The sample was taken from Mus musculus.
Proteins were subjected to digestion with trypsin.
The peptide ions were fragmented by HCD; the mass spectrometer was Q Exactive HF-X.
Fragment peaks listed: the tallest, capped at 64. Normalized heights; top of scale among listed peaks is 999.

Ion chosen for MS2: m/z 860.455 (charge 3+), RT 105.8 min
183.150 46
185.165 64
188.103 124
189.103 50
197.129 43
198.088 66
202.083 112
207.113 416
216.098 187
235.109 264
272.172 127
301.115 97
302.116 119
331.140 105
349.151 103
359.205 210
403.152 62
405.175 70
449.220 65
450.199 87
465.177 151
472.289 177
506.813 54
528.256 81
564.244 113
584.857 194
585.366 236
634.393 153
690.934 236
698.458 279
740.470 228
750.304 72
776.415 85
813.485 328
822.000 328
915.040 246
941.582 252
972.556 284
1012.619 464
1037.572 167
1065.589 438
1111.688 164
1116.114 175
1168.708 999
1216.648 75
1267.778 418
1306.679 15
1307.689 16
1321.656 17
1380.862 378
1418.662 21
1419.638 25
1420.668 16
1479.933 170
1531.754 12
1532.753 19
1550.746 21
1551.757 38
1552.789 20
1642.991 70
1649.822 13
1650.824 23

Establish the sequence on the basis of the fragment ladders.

The neutral mass is 2578.343 Da for the 3+ precursor at m/z 860.455.

Starting from water plus a proton (19.018), the y series reads from the C-terminus:
y2 272.172: +253.154 = a gap consistent with P + R
y3 359.205: +87.033 = S
y4 472.289: +113.084 = L/I
y6 698.458: +226.169 = tentatively L/I + L/I
y7 813.485: +115.027 = D
y8 941.582: +128.097 = K
y9 1012.619: +71.037 = A
y10 1111.688: +99.069 = V
y11 1168.708: +57.020 = G
y12 1267.778: +99.070 = V
y13 1380.862: +113.084 = L/I
y14 1479.933: +99.071 = V
y15 1642.991: +163.058 = Y
Gap from the last y ion to MH+: 936.36 = an open gap

b-ion series, N-terminus onward, starting at 1.007 (a proton):
b2 235.109: +234.102 = a gap consistent with A + Y, or F + S, or H + P
b3 349.151: +114.042 = N
b4 450.199: +101.048 = T

The complement of y 1642.991 lies 487.17 from b 450.199: an open gap

That gives [234.102 Da]NT[487.17 Da]YVLVGVAKD[226.169 Da]LS[253.154 Da]; these steps do not settle the rest. L = Leu or Ile.

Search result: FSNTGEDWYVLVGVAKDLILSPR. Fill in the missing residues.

The gap of 234.102 is FS, calculated 234.100.
The gap of 487.17 is GEDW, calculated 487.170.
The gap of 226.169 is LI, calculated 226.168.
The gap of 253.154 is PR, calculated 253.154.
Its calculated mass is 2578.343 Da, and the precursor gives 2578.343.

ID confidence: confident
Assigned peaks: 188.103 (int NT-CO), 198.088 (int NT-H2O), 202.083 (int SN), 207.113 (a2), 216.098 (int NT), 235.109 (b2), 272.172 (y2), 302.116 (int DW), 331.140 (b3-H2O), 349.151 (b3), 359.205 (y3), 449.220 (int WYV), 450.199 (b4), 465.177 (int DWY), 472.289 (y4), 506.813 (y9++), 564.244 (int DWYV), 584.857 (y11++), 634.393 (y12++), 690.934 (y13++), 698.458 (y6), 740.470 (y14++), 813.485 (y7), 822.000 (y15++), 915.040 (y16++), 941.582 (y8), 972.556 (y17++), 1012.619 (y9), 1065.589 (y19++), 1111.688 (y10), 1116.114 (y20++), 1168.708 (y11), 1216.648 (y22++), 1267.778 (y12), 1380.862 (y13), 1479.933 (y14), 1642.991 (y15)